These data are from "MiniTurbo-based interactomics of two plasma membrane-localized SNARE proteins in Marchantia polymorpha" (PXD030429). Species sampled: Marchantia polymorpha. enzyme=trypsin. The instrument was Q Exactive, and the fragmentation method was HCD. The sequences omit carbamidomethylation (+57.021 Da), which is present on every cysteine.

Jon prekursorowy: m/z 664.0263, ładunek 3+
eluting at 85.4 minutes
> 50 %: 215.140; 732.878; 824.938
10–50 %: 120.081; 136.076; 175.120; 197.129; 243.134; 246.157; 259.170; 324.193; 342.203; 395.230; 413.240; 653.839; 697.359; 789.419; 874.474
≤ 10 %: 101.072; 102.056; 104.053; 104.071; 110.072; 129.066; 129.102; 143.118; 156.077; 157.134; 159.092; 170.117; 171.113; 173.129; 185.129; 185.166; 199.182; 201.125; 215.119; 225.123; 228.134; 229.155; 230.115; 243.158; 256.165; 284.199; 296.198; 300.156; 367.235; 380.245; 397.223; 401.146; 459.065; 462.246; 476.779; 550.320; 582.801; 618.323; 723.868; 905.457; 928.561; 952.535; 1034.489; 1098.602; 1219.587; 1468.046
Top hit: EIVAIASAALEEYRVEAR (very strong, 99%)
Elemental formula: C87H144N24O29
Calculated monoisotopic mass: 1989.0531 Da
Error: +2.0 ppm
Explained intensity: 79%
Cleavages seen: 11 of 17
Source protein: dynamin GTPase (AXG93_1838s1110, A0A176WGT2)
Position in protein: 461-478
Species: Marchantia polymorpha
Neutral mass: 1989.057 Da
Fragment matches: 175.120 [y1], 246.157 [y2], 397.223 [y6++], 582.801 [y9++], 618.323 [y10++], 653.839 [y11++], 697.359 [y12++], 732.878 [y13++], 789.419 [y14++], 824.938 [y15++], 874.474 [y16++], 243.134 [b2], 342.203 [b3], 413.240 [b4], 905.457 [y7-NH3], 1034.489 [y8-NH3], 723.868 [y13-H2O++], 225.123 [b2-H2O], 324.193 [b3-H2O], 395.230 [b4-H2O], 102.056 [a1], 215.140 [a2], 143.118 [int VA-CO], 157.134 [int AI-CO], 171.113 [int VA], 185.129 [int AI], 230.115 [int ASA], 256.165 [int AIA], 284.199 [int IVA], 300.156 [int VEA], 136.076 [immonium Y]